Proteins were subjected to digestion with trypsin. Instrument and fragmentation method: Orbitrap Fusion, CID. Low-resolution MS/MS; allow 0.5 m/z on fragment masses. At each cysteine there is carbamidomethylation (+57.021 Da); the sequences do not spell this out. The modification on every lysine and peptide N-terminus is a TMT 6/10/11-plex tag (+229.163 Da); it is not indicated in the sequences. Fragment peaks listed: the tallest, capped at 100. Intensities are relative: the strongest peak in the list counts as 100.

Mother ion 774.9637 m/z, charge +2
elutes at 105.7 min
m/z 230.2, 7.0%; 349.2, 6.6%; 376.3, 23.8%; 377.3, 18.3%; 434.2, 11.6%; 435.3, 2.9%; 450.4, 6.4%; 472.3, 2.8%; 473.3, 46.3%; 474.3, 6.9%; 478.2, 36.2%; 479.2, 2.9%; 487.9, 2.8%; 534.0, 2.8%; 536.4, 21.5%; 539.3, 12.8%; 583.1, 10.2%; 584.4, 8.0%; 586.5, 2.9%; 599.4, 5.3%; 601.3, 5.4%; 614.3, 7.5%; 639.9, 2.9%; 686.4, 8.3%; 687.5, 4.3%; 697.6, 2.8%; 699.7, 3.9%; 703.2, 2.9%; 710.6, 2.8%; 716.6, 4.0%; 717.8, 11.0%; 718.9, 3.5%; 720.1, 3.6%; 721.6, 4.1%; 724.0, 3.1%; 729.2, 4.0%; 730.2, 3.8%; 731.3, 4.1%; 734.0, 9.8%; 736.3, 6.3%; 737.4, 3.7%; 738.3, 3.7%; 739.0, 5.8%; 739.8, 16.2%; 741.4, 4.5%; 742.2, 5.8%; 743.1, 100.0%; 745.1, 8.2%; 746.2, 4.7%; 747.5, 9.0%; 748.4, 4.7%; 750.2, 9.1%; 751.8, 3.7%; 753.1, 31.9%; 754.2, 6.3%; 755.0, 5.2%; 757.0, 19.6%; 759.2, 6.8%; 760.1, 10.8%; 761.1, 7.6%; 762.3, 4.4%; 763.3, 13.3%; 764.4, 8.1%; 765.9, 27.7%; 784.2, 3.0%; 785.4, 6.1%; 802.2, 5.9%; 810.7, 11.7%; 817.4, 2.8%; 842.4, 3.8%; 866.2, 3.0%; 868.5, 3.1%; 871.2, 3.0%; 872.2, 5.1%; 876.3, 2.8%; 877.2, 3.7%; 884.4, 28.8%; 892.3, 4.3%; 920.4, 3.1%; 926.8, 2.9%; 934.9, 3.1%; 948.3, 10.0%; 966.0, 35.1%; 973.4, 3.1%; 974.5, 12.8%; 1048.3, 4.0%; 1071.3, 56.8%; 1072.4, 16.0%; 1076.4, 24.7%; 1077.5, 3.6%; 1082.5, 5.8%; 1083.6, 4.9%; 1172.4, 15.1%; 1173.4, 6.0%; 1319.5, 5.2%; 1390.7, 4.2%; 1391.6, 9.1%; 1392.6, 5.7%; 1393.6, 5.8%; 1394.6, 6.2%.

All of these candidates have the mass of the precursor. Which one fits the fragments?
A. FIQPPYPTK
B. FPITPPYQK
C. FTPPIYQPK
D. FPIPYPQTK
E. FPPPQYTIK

Answer C: FTPPIYQPK.

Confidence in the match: 0.99
Peak assignments: 349.2 is a1, 376.3 is y1, 473.3 is y2, 474.3 is y2 isotope, 478.2 is b2, 479.2 is b2 isotope, 536.4 is y7++, 584.4 is y3-NH3, 601.3 is y3, 765.9 is p-H2O++, 785.4 is b5, 948.3 is b6, 974.5 is y6, 1071.3 is y7, 1072.4 is y7 isotope, 1076.4 is b7, 1077.5 is b7 isotope, 1172.4 is y8